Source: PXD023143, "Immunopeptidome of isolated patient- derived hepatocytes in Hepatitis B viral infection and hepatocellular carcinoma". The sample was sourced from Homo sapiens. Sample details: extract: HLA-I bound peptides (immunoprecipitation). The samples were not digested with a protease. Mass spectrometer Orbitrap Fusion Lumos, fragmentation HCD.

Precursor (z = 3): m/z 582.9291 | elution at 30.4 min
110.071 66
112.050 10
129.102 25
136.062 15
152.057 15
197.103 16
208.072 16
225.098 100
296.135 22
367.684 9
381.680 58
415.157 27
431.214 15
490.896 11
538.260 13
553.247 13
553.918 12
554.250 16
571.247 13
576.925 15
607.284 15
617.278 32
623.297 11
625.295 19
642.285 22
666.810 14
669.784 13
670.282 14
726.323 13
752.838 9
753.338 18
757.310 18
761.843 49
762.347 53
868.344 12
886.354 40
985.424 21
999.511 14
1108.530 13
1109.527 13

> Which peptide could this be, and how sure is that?
SHAISEHVEDAGVHSGD [secure]

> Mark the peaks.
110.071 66 imm(H)
112.050 10 none
129.102 25 none
136.062 15 none
152.057 15 none
197.103 16 a2
208.072 16 none
225.098 100 b2
296.135 22 b3
367.684 9 none
381.680 58 b7++
415.157 27 y4
431.214 15 b8++
490.896 11 none
538.260 13 none
553.247 13 b10++
553.918 12 y16+++
554.250 16 y16+++ M+1
571.247 13 y6
576.925 15 parent-H2O+++
607.284 15 b6-H2O
617.278 32 b12++
623.297 11 none
625.295 19 b6
642.285 22 y7
666.810 14 b13++
669.784 13 y13++
670.282 14 y13++ M+1
726.323 13 y14++
752.838 9 y15-H2O++
753.338 18 none
757.310 18 y8
761.843 49 y15++
762.347 53 b7
868.344 12 y9-H2O
886.354 40 y9
985.424 21 y10
999.511 14 none
1108.530 13 none
1109.527 13 none